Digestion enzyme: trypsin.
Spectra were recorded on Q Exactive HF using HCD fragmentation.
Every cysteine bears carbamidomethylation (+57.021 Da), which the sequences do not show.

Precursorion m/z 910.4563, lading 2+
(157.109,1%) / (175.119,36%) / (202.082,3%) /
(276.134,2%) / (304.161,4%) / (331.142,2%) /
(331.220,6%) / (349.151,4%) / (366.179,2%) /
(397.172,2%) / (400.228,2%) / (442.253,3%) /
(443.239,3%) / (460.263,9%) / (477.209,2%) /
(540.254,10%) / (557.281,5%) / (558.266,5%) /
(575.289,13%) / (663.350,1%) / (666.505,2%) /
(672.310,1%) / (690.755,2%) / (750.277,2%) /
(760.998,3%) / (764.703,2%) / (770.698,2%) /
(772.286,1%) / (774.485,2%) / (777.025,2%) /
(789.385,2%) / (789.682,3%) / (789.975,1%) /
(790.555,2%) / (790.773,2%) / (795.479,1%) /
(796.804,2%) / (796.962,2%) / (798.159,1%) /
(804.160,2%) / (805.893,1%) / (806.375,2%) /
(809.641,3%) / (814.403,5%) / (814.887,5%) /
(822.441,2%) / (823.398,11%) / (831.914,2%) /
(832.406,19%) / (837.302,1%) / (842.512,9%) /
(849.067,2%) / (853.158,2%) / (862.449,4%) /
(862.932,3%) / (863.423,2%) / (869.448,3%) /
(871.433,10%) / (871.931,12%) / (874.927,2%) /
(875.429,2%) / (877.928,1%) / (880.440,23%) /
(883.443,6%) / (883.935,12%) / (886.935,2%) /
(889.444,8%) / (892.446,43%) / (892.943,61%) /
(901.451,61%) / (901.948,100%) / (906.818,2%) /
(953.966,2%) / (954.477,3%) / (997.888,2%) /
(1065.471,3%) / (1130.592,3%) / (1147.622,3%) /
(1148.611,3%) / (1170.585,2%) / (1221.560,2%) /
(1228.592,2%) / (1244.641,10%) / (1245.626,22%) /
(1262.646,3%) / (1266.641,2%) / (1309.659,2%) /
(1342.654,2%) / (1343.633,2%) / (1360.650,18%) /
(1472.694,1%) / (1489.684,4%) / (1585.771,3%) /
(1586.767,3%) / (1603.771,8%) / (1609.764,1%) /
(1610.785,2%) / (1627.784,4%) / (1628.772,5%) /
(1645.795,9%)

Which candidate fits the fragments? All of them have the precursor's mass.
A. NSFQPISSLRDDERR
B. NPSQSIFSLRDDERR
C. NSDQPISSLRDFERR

A, i.e. NSFQPISSLRDDERR.

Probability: 98%
Assigned peaks: y1-H2O 157.109 | y1 175.119 | b2 202.082 | int FQ 276.134 | b3-H2O 331.142 | y2 331.220 | b3 349.151 | y3-H2O 442.253 | y3-NH3 443.239 | y3 460.263 | b4 477.209 | y4-H2O 557.281 | y4-NH3 558.266 | y4 575.289 | y11-H2O 2+ 663.350 | y5-H2O 672.310 | b14-NH3 2+ 814.887 | b14 2+ 823.398 | precursor-H2O 2+ 901.451 | precursor-NH3 2+ 901.948 | b10 1130.592 | b11-NH3 1228.592 | b11 1245.626 | b12-NH3 1343.633 | b12 1360.650 | b13 1489.684 | b14-H2O 1627.784 | b14-NH3 1628.772 | b14 1645.795